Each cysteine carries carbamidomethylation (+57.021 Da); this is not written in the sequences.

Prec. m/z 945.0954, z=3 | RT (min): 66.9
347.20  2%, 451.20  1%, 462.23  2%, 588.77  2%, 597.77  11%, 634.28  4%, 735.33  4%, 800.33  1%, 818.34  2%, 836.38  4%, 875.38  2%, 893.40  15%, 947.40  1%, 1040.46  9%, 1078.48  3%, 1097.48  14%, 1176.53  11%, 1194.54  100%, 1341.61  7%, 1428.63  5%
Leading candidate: GFYTYDAFIAAANSFPGFGTTGDDTAR
Posterior probability: 0.99
Next best: nothing close
Mods: none; Error: -0.8 ppm; Share of listed intensity explained: 100%; Bonds covered: 13 of 26; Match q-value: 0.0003; Residues the ladder does not order: G1-A7, F8-I9, A10-N13, G22-D23, T25-R27
Labelled peaks: 347.20 is y3 | 462.23 is y4 | 634.28 is y6 | 735.33 is y7 | 836.38 is y8 | 893.40 is y9 | 1040.46 is y10 | 1097.48 is y11 | 1194.54 is y12 | 597.77 is y12²⁺ | 1341.61 is y13 | 1428.63 is y14 | 818.34 is b7 | 1078.48 is b9 | 875.38 is y9-H2O | 1176.53 is y12-H2O | 588.77 is y12-H2O²⁺ | 451.20 is b4-H2O | 800.33 is b7-H2O | 947.40 is b8-H2O

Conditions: The digest was prepared with trypsin. Acquisition instrument: Q Exactive.